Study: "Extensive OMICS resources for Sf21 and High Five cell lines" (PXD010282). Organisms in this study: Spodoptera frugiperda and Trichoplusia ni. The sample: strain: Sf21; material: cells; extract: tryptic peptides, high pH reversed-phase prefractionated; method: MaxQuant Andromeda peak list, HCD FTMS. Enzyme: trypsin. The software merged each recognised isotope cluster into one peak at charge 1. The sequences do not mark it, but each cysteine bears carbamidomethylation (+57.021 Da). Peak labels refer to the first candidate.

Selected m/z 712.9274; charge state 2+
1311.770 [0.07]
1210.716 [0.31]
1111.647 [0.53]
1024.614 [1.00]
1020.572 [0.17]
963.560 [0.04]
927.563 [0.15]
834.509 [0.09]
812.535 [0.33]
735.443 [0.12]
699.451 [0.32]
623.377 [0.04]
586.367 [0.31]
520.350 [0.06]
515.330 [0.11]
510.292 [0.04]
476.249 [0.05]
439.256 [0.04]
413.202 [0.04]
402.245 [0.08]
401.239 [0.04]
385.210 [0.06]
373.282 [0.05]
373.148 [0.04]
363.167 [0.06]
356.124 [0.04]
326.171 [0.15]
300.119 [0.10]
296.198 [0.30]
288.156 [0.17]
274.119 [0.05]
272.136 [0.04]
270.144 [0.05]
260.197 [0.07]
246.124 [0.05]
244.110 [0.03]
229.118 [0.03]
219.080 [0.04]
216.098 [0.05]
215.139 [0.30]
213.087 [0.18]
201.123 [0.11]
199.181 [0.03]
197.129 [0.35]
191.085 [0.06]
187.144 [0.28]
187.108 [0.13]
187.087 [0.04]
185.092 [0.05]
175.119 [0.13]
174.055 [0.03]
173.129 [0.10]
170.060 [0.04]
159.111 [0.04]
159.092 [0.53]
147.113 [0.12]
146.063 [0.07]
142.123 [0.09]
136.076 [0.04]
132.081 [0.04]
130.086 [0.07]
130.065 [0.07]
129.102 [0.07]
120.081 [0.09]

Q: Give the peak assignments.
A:
internal-VS-28: 159.111
internal-TV-28: 173.129
y1: 175.119
internal-SP: 185.092
internal-VS: 187.108
a2: 187.144
b2-18: 197.129
internal-TV: 201.123
internal-PD: 213.087
b2: 215.139
internal-DI: 229.118
internal-TVS-18: 270.144
y2-17: 272.136
internal-TVS: 288.156
b3-18: 296.198
internal-SPD: 300.119
internal-PDI: 326.171
internal-TVSP: 385.210
b4: 401.239
y3: 402.245
internal-SPDI: 413.202
internal-PDII: 439.256
internal-PDIIA: 510.292
y4: 515.330
y5: 586.367
internal-PDIIAL: 623.377
y6: 699.451
y7: 812.535
y8: 927.563
y9: 1024.614
y10: 1111.647
y11: 1210.716
y12: 1311.770

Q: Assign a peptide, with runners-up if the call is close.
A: ITVSPDIIALLNR [0.99]